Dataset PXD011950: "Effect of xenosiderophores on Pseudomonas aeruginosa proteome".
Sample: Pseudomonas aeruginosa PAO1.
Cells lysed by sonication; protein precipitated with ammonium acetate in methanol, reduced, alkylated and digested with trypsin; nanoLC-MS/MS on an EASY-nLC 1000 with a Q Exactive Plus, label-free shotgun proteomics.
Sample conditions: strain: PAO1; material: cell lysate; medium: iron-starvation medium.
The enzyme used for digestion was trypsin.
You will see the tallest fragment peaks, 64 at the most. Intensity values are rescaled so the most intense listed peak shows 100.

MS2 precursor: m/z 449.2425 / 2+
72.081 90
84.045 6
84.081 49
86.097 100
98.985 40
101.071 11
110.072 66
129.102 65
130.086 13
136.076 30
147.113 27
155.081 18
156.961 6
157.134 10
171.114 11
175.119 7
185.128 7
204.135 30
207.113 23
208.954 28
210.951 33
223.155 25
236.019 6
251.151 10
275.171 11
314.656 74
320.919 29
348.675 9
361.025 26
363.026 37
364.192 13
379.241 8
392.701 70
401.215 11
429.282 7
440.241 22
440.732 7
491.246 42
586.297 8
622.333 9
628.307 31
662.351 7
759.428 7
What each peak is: 72.081 is imm. V; 84.045 is imm. E-H2O; 84.081 is imm. K-NH3; 86.097 is imm. L/I; 110.072 is imm. H; 129.102 is y1-H2O; 130.086 is y1-NH3; 147.113 is y1; 171.114 is b2; 204.135 is y2; 275.171 is y3; 314.656 is y6^2; 364.192 is y7^2; 392.701 is y8^2; 440.241 is p-H2O^2; 440.732 is p-NH3^2; 491.246 is y5; 628.307 is y6
Possible sequences:
1. LGVHSEAGK [99%]
PTMs: none; Chemical formula: C38H64N12O13; Calculated monoisotopic mass: 896.4716 Da; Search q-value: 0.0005; From protein: Arginine deiminase (arcA, P13981); Position in protein: 8-16; Taxon: Pseudomonas aeruginosa; Neutral mass: 896.470 Da